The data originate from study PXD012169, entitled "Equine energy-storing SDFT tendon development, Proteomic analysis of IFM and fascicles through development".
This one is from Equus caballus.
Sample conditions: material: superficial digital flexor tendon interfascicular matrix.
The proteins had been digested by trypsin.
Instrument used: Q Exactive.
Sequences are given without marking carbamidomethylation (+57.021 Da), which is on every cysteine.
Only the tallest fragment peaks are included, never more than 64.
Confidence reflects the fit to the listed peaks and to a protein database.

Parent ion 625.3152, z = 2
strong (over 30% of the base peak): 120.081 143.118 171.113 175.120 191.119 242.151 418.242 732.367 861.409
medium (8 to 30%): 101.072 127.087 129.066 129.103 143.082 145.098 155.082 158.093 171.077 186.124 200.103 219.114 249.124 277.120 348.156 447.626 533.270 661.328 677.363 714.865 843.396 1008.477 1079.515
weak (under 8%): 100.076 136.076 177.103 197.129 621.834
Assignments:
- 175.120: y(1)
- 418.242: y(4)
- 533.270: y(5)
- 661.328: y(6)
- 732.367: y(7)
- 861.409: y(8)
- 1008.477: y(9)
- 1079.515: y(10)
- 171.113: b(2)
- 242.151: b(3)
- 158.093: y(1)-17
- 843.396: y(8)-18
- 143.118: a(2)
- 143.082: internal AA
- 191.119: internal AF-28
- 200.103: internal AQ
- 219.114: internal AF
- 249.124: internal FE-28
- 277.120: internal FE
- 348.156: internal AFE
- 101.072: Q immonium
- 120.081: F immonium
Putative peptide: AVAFEAQDTAAR
Reliability: very high, 99%
Mods: none; Formula: C53H84N16O19; Calculated mass: 1248.6099 Da; Precursor error: +4.8 ppm; Species: Equus caballus